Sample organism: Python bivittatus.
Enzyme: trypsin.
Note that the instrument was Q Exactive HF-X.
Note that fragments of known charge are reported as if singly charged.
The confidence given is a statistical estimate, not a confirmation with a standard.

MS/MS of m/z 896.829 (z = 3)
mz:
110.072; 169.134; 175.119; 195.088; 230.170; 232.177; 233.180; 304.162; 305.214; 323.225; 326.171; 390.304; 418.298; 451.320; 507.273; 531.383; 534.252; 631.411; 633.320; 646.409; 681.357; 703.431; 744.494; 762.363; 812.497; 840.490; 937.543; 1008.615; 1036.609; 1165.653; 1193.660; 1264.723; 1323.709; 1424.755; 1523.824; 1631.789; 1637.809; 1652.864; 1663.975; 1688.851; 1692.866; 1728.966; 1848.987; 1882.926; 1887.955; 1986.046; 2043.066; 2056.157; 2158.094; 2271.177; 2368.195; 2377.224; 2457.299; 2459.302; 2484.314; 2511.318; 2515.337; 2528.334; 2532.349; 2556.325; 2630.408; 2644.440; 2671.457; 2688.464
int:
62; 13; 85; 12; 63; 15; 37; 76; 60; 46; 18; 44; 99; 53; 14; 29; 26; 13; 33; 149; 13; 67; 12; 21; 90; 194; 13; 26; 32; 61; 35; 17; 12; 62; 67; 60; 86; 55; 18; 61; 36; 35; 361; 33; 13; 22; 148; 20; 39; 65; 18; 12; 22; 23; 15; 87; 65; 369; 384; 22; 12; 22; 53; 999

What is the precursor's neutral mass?
Mass (neutral) 2687.465 Da, computed as (m/z − 1.00728) × 3.

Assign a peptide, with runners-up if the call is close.
[+304.2071]-IIDGHPVEVTEK[+304.2071]EVTEER
Match confidence: 0.99

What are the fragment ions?
110.072 Imm-H, 175.119 y1, 304.162 y2, 305.214 tag ion, 326.171 internal-PVE, 390.304 a1, 418.298 b1, 531.383 b2, 534.252 y4, 633.320 y5, 646.409 b3, 703.431 b4, 762.363 y6, 812.497 a5, 840.490 b5, 937.543 b6, 1008.615 a7, 1036.609 b7, 1165.653 b8, 1264.723 b9, 1323.709 y8, 1424.755 y9, 1523.824 y10, 1652.864 y11, 1848.987 y13, 1986.046 y14, 2043.066 y15, 2056.157 b13, 2158.094 y16, 2271.177 y17, 2688.464 precursor